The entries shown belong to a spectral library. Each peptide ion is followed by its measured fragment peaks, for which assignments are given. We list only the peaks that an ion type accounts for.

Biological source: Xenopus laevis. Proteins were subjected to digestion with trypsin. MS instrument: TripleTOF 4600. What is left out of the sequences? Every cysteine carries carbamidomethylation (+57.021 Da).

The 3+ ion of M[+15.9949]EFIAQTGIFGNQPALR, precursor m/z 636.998
249.090[3] <a2+>
259.076[3] <b2-H2O+>
277.086[13] <b2+>
288.204[4] <y2+>
319.141[4] <int(FGN)>
359.241[4] <y3+>
360.158[7] <b3-CH4SO+>
424.157[22] <b3+>
439.268[9] <y4-NH3+>
443.232[5] <y8-NH3++>
456.295[63] <y4+>
509.245[8] <a4+>
537.245[20] <b4+>
544.285[3] <b5-CH4SO+>
567.333[5] <y5-NH3+>
584.354[13] <y5+>
608.284[16] <b5+>
681.377[4] <y6-NH3+>
698.401[23] <y6+>
736.338[3] <b6+>
738.396[12] <y7-NH3+>
755.424[100] <y7+>
819.377[22] <b7-H2O+>
837.387[4] <b7+>
876.399[35] <b8-H2O+>
885.476[12] <y8-NH3+>
894.412[25] <b8+>
902.490[11] <y8+>
989.484[7] <b9-H2O+>
1007.504[11] <b9+>
1015.579[12] <y9+>
1072.604[12] <y10+>
1173.657[6] <y11+>
ID confidence: 0.99

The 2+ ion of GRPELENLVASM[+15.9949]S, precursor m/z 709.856
253.090[42] <y2+>
393.146[27] <y4-H2O+>
411.155[20] <y4+>
422.214[21] <b4-H2O+>
682.344[57] <b6+>
796.396[88] <b7+>
909.496[46] <b8+>
980.559[50] <a9+>
1008.548[100] <b9+>
1079.599[95] <b10+>
1166.623[14] <b11+>
ID confidence: 0.99